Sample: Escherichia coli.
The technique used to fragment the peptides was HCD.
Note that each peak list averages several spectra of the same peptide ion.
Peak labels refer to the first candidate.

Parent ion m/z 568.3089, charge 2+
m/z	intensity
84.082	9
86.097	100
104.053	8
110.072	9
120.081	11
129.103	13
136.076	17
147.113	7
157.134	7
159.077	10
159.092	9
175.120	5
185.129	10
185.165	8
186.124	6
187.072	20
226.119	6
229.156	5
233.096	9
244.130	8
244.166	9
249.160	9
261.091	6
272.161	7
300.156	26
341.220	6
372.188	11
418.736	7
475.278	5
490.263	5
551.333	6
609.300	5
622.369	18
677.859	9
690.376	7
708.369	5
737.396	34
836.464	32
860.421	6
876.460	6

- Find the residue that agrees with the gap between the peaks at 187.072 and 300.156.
  It works out to 113.084, which fits leucine or isoleucine (L/I) (residue mass 113.084).

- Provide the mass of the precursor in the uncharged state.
  1134.603 Da; that is (m/z − 1.00728) times 2.

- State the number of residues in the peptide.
  It has 10 residues.

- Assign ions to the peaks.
  - 147.113: y1
- 551.333: y4
- 622.369: y5
- 737.396: y6
- 836.464: y7
- 418.736: y7^2+
- 475.278: y8^2+
- 187.072: b2
- 300.156: b3
- 129.103: y1-H2O
- 159.077: a2
- 272.161: a3
- 157.134: int(AI-CO)
- 185.129: int(AI)
- 84.082: imm. K-NH3
- 86.097: imm. L/I
- 120.081: imm. F

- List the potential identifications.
  DAIVDAFTRK [high]